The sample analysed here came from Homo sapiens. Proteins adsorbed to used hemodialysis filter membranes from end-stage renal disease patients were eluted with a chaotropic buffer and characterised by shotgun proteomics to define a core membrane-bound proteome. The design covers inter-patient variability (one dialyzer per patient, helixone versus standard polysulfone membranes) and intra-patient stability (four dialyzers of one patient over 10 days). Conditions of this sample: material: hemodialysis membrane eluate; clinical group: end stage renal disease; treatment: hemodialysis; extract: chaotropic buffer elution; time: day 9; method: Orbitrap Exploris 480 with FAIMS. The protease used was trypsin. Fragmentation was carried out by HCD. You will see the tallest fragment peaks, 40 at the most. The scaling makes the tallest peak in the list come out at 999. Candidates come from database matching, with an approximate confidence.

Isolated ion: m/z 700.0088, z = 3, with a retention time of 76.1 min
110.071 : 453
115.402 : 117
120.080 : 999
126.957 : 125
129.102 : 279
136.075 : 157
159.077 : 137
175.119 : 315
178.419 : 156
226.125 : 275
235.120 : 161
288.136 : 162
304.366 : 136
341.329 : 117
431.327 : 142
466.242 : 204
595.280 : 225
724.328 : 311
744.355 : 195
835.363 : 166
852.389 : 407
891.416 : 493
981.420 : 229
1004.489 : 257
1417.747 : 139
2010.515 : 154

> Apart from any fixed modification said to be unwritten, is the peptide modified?
No, none.

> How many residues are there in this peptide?
The peptide has 16 residues.

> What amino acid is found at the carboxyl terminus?
R = arginine.

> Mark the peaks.
y1 175.119, y3 466.242, y4 595.280, y5 724.328, y6 852.389, y7 981.420, b6 744.355, b7 891.416, b8 1004.489, y6-NH3 835.363, imm(H) 110.071, imm(F) 120.080, imm(Y) 136.075

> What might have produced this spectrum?
LFNHTMFILEQEEYQR [very high, 99%]

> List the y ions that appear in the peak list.
y1, y3, y4, y5, y6 and y7.

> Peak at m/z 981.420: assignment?
It is y7 at m/z 981.420: the last 7 residues (EQEEYQR), charge 1+.